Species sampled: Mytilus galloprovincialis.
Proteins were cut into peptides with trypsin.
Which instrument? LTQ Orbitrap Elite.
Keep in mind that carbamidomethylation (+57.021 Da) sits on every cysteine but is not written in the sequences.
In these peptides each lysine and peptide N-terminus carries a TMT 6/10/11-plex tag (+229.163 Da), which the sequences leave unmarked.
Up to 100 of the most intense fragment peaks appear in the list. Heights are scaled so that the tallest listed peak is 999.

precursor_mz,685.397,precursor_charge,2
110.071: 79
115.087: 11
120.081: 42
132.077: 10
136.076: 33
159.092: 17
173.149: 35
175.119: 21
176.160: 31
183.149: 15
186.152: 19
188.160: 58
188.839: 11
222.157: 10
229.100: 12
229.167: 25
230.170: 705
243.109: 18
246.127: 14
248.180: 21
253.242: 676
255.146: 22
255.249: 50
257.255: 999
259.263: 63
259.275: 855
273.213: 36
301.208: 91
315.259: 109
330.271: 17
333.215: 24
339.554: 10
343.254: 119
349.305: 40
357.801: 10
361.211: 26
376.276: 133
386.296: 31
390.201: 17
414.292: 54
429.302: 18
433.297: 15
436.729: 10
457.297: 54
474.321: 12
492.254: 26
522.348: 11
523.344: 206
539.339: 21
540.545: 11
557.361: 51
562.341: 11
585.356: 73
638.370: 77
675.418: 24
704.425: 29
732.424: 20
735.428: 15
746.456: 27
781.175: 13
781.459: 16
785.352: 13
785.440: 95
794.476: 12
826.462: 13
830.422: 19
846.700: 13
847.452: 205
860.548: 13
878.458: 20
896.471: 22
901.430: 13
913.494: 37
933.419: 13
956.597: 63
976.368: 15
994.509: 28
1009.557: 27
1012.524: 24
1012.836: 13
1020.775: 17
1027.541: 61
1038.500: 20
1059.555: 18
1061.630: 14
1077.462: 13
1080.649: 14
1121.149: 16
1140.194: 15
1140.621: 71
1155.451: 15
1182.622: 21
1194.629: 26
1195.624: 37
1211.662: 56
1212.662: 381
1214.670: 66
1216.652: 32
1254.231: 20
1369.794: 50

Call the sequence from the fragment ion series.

Given a precursor m/z of 685.397 and a charge of 2+, the neutral mass equals 1368.779 Da.

y-ion series, C-terminus onward, starting at 19.018 (water plus a proton):
y1 376.276: +357.258 = K(+229.16)
y2 523.344: +147.068 = F
y3 638.370: +115.026 = D
y4 785.440: +147.070 = F
y5 913.494: +128.054 = Q
y6 1027.541: +114.047 = N
MH+ minus the last y ion: 342.25 = L/I with the terminal +229.16

b ladder from the N-terminus, baseline proton = 1.007:
b1 343.254: +342.247 = L/I with the terminal +229.16
b2 457.297: +114.043 = N
b3 585.356: +128.059 = Q
b4 732.424: +147.068 = F
b5 847.452: +115.028 = D
(MH+ - H2O) less the final b ion: 504.32 = perhaps F + K(+229.16) (order unknown)

Match = LNQFDFK, mass (calc.) = 1368.781 Da. Note that the steps do not separate L from I.

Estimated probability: 99%
Fragment matches:
ion	m/z
y1+ +K	376.28
y2+ +F	523.34
y3+ +D	638.37
y4+ +F	785.44
y5+ +Q	913.49
y6+ +N	1027.54
b1+ +L	343.25
b2+ +N	457.30
b3+ +Q	585.36
b4+ +F	732.42
b5+ +D	847.45
y5-NH3+	896.47
b5-NH3+	830.42
a1+	315.26
a2+	429.30
a3+	557.36
a4+	704.43
p+	1369.79
Imm-F	120.08
cleaved tag	230.17